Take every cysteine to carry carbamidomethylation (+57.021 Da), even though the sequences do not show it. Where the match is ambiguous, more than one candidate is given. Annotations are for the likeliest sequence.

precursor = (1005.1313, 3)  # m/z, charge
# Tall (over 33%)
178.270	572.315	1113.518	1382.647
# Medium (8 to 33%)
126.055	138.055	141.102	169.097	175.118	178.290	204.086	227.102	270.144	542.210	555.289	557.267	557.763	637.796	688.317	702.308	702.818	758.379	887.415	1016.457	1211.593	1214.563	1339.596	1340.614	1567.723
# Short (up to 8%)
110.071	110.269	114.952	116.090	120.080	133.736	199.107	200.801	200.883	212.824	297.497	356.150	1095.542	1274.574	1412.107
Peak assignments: 120.08 is F immonium, 141.10 is internal-PA-CO, 169.10 is internal-PA, 175.12 is y1, 199.11 is internal-TP, 227.10 is internal-PE, 270.14 is internal-PAT, 542.21 is internal-PEEGE, 555.29 is y5-NH3, 557.27 is y10++, 572.32 is y5, 637.80 is b11++, 702.31 is b12++, 758.38 is y7, 887.42 is y8, 1016.46 is y9, 1113.52 is y10, 1214.56 is y11, 1274.57 is b11, 1382.65 is y13
What it could be:
#1 IGPM(+15.99)RPEQFSDEVEPATPEEGEPATQR: 80%
#2 IGP(+15.99)MRPEQFSDEVEPATPEEGEPATQR: 5%
#3 IGPMRP(+15.99)EQFSDEVEPATPEEGEPATQR: 5%
The fragments leave the site open.
Neutral mass: 3012.372 Da

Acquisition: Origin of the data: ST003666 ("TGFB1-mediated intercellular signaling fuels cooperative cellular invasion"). Derived from Homo sapiens. Sample conditions: material: conditioned medium; strain: follower subpopulation. Cleaved with trypsin. Instrument: Thermo Orbitrap Fusion Lumos Tribrid; fragmentation: HCD.